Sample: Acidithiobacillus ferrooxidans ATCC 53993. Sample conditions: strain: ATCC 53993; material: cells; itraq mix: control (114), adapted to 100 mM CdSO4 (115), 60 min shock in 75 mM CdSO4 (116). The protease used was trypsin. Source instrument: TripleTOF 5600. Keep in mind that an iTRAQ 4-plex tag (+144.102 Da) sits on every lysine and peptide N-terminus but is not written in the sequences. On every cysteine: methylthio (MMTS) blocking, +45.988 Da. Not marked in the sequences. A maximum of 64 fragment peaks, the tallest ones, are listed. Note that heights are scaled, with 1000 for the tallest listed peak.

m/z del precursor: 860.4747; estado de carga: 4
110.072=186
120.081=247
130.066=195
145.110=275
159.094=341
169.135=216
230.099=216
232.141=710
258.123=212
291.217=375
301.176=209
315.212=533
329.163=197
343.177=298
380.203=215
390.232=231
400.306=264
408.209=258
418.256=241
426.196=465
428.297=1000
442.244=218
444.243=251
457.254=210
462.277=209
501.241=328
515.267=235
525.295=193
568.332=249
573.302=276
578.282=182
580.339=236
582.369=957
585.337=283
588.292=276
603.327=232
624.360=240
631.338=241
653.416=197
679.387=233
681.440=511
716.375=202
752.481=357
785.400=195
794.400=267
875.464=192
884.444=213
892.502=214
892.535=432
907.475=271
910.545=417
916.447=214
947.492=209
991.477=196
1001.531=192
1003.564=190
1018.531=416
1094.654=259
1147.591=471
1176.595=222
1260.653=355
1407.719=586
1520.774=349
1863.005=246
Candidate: VALPGVATGLAWTPVGGDILFIEASKSPGNGR
Conf.: highly likely
Modified residues: only the fixed ones; Molecular formula: C151[13C]6H252N40[15N]2O44; Calculated mass: 3437.8915 Da; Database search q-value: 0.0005; Source protein: Lon protease (lon-2, B7J6T4); Protein positions: 603-634; Species: Acidithiobacillus ferrooxidans; Observed mass: 3437.870 Da; Order not fixed by the main ion series: V1-A2, P4-G5, T8-G9, L10-A11, W12-N30, G31-R32
Fragment assignments: 232.141 is y2, 315.212 is b2, 428.297 is b3, 582.369 is b5, 681.440 is b6, 752.481 is b7, 910.545 is b9, 1094.654 is b11, 892.535 is b9-H2O, 400.306 is a3, 426.196 is PVGGD internal, 120.081 is imm F, 159.094 is imm W, 145.110 is intact tag